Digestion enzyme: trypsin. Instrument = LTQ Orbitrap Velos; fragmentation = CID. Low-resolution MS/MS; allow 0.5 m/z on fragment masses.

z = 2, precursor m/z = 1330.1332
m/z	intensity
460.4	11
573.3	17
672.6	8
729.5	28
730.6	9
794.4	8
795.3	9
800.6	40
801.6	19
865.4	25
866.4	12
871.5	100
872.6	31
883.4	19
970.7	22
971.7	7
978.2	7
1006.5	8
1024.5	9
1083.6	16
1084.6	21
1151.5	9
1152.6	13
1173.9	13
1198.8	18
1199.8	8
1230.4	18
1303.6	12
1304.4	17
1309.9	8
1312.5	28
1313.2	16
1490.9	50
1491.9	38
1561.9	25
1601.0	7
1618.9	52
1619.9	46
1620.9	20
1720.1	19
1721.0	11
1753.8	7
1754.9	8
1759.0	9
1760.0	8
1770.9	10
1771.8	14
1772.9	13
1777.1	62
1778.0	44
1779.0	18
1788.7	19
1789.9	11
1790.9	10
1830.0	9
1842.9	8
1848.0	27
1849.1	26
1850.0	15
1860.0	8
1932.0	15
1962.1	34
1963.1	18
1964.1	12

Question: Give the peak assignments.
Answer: y(4) = 460.4, y(5) +I = 573.3, y(6) +V = 672.6, y(7) +G = 729.5, y(8) +A = 800.6, y(9) +A = 871.5, y(10) +V = 970.7, y(11) +L = 1083.6, y(12) +D = 1198.8, y(14) +YE = 1490.9, y(15) +A = 1561.9, y(16) +G = 1618.9, y(17) +T = 1720.1, y(18) +G = 1777.1, y(19) +A = 1848.0, y(20) +N = 1962.1, y(24)^2 = 1230.4, b(8) = 883.4, b(18) = 1860.0, y(16)-H2O = 1601.0, y(18)-H2O = 1759.0, y(19)-H2O = 1830.0, b(7)-H2O = 794.4, b(7)-NH3 = 795.3, b(8)-H2O = 865.4, b(10)-NH3 = 1024.5, b(12)-H2O = 1151.5, b(12)-NH3 = 1152.6, b(17)-H2O = 1770.9, b(17)-NH3 = 1771.8, b(18)-NH3 = 1842.9, y(7) isotope = 730.6, y(8) isotope = 801.6, y(9) isotope = 872.6, y(10) isotope = 971.7, y(12) isotope = 1199.8, y(14) isotope = 1491.9, y(16) isotope = 1619.9, y(17) isotope = 1721.0, b(17)-NH3 isotope = 1772.9, y(18) isotope = 1778.0, y(19) isotope = 1849.1, y(20) isotope = 1963.1

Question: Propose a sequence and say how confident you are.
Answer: EANYGYNAGTGAYEDLVAAGVIDPTK (0.99)

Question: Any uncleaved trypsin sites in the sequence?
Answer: None present.